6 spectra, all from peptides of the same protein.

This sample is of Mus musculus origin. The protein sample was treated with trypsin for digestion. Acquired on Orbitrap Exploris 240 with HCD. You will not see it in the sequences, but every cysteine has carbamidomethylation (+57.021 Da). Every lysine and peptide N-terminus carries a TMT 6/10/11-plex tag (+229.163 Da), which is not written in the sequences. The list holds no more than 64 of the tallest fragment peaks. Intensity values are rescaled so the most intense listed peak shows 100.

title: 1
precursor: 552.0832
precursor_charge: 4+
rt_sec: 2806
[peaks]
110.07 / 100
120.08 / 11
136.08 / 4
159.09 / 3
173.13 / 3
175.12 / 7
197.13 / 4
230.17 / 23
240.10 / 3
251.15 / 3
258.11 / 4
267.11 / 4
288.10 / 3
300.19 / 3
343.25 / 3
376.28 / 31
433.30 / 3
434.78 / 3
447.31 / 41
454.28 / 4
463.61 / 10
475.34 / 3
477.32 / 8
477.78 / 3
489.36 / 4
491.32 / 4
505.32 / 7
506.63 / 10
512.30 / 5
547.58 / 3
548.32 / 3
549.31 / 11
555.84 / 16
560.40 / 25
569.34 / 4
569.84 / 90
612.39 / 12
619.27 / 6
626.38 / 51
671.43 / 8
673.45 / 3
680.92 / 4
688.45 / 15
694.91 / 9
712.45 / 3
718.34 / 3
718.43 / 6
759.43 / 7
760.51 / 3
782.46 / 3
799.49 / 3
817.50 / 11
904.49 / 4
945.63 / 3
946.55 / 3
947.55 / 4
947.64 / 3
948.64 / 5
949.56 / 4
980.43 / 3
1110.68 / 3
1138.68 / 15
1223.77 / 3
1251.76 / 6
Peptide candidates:
1) VNRPSLLEIHEQLAK (0.99)
Fragment annotation:
376.28: y1
447.31: y2
560.40: y3
688.45: y4
817.50: y5
477.78: y6^2
300.19: b3^2
505.32: b7^2
1138.68: b8
569.84: b8^2
1251.76: b9
626.38: b9^2
694.91: b10^2
463.61: b10^3
759.43: b11^2
506.63: b11^3
549.31: b12^3
671.43: y4-17
799.49: y5-18
1110.68: a8
1223.77: a9
547.58: prec-18^4
240.10: internal EQ-18
251.15: internal IH
258.11: internal EQ
267.11: internal HE
454.28: internal RPSL
110.07: imm. H
230.17: intact tag

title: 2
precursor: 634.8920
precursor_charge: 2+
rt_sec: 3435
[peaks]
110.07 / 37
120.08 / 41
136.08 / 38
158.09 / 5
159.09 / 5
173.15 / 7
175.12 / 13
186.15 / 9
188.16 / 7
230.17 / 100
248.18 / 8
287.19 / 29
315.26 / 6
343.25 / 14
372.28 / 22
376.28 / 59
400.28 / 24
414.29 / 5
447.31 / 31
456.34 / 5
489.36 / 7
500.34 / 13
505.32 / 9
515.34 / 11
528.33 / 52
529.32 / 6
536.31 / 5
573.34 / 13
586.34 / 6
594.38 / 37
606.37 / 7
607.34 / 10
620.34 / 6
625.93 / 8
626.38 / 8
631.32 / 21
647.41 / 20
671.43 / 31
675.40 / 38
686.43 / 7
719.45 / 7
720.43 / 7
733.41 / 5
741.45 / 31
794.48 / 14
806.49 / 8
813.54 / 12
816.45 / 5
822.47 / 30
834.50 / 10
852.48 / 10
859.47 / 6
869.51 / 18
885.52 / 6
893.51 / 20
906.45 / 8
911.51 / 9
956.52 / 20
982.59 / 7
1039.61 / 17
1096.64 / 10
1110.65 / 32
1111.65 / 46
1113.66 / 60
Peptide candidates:
1) GLQFFAK (0.99)
Fragment annotation:
376.28: y1
447.31: y2
594.38: y3
741.45: y4
869.51: y5
982.59: y6
287.19: b1
400.28: b2
528.33: b3
675.40: b4
822.47: b5
893.51: b6
852.48: y5-17
372.28: a2
500.34: a3
647.41: a4
794.48: a5
626.38: prec-17^2
120.08: imm. F
230.17: intact tag

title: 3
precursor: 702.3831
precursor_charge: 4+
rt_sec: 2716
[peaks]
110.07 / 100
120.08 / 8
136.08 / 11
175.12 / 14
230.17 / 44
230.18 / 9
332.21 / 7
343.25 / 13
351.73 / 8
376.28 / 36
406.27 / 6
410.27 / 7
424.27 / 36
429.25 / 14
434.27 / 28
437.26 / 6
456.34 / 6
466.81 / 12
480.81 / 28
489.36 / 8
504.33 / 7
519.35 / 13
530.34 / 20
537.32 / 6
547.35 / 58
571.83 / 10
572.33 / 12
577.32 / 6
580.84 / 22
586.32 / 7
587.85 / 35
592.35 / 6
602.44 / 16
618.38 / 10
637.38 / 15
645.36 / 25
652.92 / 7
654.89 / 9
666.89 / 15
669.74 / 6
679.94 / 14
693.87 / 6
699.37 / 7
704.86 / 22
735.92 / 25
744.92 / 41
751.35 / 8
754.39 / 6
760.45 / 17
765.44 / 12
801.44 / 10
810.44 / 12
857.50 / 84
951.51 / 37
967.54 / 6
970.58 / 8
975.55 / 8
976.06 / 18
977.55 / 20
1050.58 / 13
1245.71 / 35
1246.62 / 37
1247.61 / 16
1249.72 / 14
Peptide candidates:
1) KDGNISSIQSMHVGEFNQK (0.99)
Fragment annotation:
376.28: y1
504.33: y2
618.38: y3
765.44: y4
951.51: y6
1050.58: y7
351.73: b2^2
437.26: b4^2
537.32: b6^2
580.84: b7^2
637.38: b8^2
744.92: b10^2
810.44: b11^2
586.32: b12^3
571.83: b7-18^2
572.33: b7-17^2
735.92: b10-18^2
801.44: b11-18^2
110.07: imm. H
120.08: imm. F
230.17: intact tag

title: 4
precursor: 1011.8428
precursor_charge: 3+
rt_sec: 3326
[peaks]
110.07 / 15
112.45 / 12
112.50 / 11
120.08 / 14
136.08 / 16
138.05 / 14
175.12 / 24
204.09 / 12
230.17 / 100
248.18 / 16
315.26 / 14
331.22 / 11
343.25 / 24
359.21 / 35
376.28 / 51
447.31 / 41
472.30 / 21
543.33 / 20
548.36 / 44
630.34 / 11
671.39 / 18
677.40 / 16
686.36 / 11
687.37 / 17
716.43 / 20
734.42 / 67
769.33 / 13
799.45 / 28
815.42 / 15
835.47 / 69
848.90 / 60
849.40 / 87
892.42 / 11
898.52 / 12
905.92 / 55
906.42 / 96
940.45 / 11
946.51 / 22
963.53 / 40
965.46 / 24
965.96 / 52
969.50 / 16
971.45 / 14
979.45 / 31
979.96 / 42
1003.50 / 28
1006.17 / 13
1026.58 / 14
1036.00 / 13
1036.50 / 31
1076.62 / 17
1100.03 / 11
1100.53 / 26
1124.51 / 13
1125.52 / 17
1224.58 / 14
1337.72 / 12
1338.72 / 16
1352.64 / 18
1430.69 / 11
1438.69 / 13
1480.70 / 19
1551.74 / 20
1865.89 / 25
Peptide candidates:
1) ISFRPGNQECYDNFLQTGETAK (0.99)
Fragment annotation:
376.28: y1
447.31: y2
548.36: y3
677.40: y4
734.42: y5
835.47: y6
963.53: y7
1076.62: y8
1337.72: y10
343.25: b1
848.90: b12^2
905.92: b13^2
979.45: b14^2
1036.00: b15^2
1100.03: b16^2
946.51: y7-17
716.43: b4-17
315.26: a1
1006.17: prec-17^3
120.08: imm. F
136.08: imm. Y
230.17: intact tag
849.40: b12^2+i
906.42: b13^2+i
979.96: b14^2+i
1036.50: b15^2+i
1100.53: b16^2+i
1338.72: y10+i

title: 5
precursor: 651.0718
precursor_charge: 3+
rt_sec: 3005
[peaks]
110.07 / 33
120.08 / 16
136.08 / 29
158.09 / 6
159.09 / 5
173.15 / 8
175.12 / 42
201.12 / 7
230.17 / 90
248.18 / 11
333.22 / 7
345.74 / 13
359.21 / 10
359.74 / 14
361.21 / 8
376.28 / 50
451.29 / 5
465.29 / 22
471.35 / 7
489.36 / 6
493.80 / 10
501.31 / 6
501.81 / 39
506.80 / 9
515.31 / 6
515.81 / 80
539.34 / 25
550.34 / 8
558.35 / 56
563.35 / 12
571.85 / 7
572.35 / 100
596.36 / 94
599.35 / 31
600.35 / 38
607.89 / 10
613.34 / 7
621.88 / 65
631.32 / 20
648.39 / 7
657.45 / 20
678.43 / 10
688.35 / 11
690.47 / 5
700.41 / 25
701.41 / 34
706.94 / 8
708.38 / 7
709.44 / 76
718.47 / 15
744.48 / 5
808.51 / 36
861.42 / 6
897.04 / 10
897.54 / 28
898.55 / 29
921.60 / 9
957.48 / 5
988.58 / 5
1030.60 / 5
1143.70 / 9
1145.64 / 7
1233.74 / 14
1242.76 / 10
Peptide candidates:
1) MKPNTLVIGYK (0.99)
Fragment annotation:
376.28: y1
539.34: y2
596.36: y3
709.44: y4
808.51: y5
921.60: y6
1233.74: y9
361.21: b1
718.47: b2
359.74: b2^2
465.29: b4^2
1030.60: b5
515.81: b5^2
1143.70: b6
572.35: b6^2
1242.76: b7
621.88: b7^2
678.43: b8^2
706.94: b9^2
506.80: b5-18^2
563.35: b6-18^2
333.22: a1
690.47: a2
136.08: imm. Y
230.17: intact tag

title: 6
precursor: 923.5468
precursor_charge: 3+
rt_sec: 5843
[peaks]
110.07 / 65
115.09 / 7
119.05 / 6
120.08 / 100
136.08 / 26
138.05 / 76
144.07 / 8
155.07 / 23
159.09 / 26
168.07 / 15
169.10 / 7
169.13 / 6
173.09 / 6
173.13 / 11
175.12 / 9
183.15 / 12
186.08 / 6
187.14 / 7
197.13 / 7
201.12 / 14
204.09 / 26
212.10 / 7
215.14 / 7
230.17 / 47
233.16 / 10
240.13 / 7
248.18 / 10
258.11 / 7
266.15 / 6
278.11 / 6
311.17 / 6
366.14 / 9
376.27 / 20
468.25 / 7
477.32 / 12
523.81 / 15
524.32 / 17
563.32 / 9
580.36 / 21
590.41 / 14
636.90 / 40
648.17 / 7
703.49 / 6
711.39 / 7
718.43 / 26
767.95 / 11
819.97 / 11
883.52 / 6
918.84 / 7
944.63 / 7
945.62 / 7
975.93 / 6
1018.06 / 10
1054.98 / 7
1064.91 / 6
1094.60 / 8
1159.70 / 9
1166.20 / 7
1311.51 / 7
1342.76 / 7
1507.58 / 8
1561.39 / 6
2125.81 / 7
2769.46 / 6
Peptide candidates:
1) KGSISDLLYMAWLEILTK (0.99)
Fragment annotation:
376.27: y1
477.32: y2
590.41: y3
703.49: y4
945.62: y6
523.81: b6^2
1159.70: b7
580.36: b7^2
636.90: b8^2
718.43: b9^2
136.08: imm. Y
159.09: imm. W
230.17: intact tag
524.32: b6^2+i

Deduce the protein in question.
Solute carrier family 12 member 1 (Slc12a1, P55014).

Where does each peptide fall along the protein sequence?
ISFRPGNQECYDNFLQTGETAK (56-77), VNRPSLLEIHEQLAK (122-136), GLQFFAK (526-532), MKPNTLVIGYK (768-778), KDGNISSIQSMHVGEFNQK (872-890), KGSISDLLYMAWLEILTK (1058-1075).

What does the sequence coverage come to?
8% of the sequence (92 out of 1095 residues).